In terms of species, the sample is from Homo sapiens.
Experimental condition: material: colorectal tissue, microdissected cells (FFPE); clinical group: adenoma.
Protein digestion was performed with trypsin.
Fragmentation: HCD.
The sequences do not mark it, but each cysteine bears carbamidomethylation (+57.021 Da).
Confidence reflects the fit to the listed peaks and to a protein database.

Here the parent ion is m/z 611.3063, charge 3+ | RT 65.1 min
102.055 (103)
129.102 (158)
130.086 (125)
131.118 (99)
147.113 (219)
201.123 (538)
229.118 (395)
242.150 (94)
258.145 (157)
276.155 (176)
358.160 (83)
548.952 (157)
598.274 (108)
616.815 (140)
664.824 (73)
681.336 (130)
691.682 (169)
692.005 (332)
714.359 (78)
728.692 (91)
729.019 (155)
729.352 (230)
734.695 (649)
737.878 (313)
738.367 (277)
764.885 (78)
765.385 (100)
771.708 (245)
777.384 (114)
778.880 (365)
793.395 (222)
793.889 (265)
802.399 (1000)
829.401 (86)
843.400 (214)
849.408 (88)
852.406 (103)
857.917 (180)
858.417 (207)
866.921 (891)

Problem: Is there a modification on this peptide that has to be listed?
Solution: Modifications to report: none.

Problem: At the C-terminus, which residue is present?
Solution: K = lysine.

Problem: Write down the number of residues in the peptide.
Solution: It has 15 residues.

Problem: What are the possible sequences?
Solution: VEELEGERSRLEEEK
Chance of being right: 99%

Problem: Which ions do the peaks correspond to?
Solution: 102.055 = immonium E | 129.102 = y1-H2O | 130.086 = y1-NH3 | 147.113 = y1 | 201.123 = a2 | 229.118 = b2 | 258.145 = y2-H2O | 276.155 = y2 | 358.160 = b3 | 616.815 = y10 2+ | 681.336 = y11 2+ | 714.359 = b12 2+ | 737.878 = y12 2+ | 778.880 = b13 2+ | 793.395 = y13-H2O 2+ | 793.889 = y13-NH3 2+ | 802.399 = y13 2+ | 843.400 = b14 2+ | 857.917 = y14-H2O 2+ | 858.417 = y14-H2O 2+ M+1 | 866.921 = y14 2+

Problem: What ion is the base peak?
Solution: m/z 802.399 represents y13 2+, namely the last 13 residues (ELEGERSRLEEEK), charge 2+.

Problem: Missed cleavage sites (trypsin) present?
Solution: 2 missed: after R8 and R10.

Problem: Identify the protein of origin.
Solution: Mitotic spindle assembly checkpoint protein MAD1 (MAD1L1, Q9Y6D9), residues 505 to 519.